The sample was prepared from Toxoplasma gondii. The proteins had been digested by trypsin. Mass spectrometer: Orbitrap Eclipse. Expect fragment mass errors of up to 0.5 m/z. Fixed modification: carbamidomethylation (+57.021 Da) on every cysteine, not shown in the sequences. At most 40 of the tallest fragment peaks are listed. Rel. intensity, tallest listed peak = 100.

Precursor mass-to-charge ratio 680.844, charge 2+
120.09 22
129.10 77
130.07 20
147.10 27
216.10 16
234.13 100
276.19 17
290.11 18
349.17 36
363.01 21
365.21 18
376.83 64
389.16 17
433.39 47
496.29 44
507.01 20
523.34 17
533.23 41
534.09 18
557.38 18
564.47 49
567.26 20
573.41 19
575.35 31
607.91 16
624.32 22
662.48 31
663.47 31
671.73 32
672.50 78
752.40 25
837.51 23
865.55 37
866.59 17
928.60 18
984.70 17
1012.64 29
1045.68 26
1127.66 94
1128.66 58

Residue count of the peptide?
11 amino acid residues.

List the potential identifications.
RAHMQQLFDSK
Probability correct: 0.99

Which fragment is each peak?
120.09 (immonium F) | 129.10 (a1) | 147.10 (y1) | 216.10 (y2-H2O) | 234.13 (y2) | 349.17 (y3) | 365.21 (b3) | 376.83 (b6++) | 433.39 (y7++ or b7++) | 496.29 (y4 or b4) | 507.01 (b8++) | 564.47 (b9++) | 567.26 (y9++) | 607.91 (b10++) | 624.32 (b5) | 671.73 (p-H2O++) | 752.40 (b6) | 837.51 (a7) | 865.55 (y7) | 866.59 (y7 13C) | 1012.64 (b8) | 1127.66 (b9) | 1128.66 (b9 13C)

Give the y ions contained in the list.
y1, y2, y3, y7 and y9.

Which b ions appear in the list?
b3, b5, b6, b8, b9 and b10.

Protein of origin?
60S ribosomal protein L18a (RPL18A, A0A125YSP5), residues 143 to 153.

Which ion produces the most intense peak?
The annotation at m/z 234.13 is y2, which stands for the last 2 residues (SK), charge 1+.